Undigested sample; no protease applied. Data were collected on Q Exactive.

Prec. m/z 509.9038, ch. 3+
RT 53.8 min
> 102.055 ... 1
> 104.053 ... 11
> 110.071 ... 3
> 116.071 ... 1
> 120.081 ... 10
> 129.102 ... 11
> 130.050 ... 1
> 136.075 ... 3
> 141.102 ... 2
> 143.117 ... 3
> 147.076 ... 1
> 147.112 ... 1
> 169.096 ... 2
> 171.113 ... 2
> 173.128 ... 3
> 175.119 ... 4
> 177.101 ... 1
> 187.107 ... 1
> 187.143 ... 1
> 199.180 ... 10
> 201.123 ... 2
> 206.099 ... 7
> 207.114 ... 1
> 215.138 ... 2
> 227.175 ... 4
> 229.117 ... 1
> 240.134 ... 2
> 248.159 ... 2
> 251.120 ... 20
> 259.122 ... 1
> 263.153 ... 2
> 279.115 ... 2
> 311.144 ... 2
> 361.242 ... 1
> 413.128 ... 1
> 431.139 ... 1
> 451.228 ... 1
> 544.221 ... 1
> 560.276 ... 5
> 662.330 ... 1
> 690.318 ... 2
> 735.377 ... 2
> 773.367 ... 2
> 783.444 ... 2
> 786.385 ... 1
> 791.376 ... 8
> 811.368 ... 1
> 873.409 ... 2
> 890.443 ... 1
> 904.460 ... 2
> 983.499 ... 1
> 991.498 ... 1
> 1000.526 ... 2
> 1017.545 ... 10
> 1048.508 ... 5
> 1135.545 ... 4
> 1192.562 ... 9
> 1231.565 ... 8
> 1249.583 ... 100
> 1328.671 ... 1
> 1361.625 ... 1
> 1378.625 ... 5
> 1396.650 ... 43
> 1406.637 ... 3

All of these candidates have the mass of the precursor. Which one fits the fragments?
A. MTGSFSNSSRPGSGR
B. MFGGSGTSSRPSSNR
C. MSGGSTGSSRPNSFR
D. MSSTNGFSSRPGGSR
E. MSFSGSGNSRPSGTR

Best fit: B
Matched b and y ions by option: 2 for A, 9 for B, 2 for C, 2 for D and 2 for E.

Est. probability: 99%
Fragment ions: 1249.583 is y13, 1396.650 is y14, 251.120 is a2, 104.053 is imm. M, 120.081 is imm. F, 1192.562 is y12, 1231.565 is y13-H2O, 560.276 is y5, 1048.508 is y10, 175.119 is y1, 1135.545 is y11, 873.409 is y8-NH3, 279.115 is b2, 690.318 is y14-NH3++, 786.385 is y7-NH3, 890.443 is y8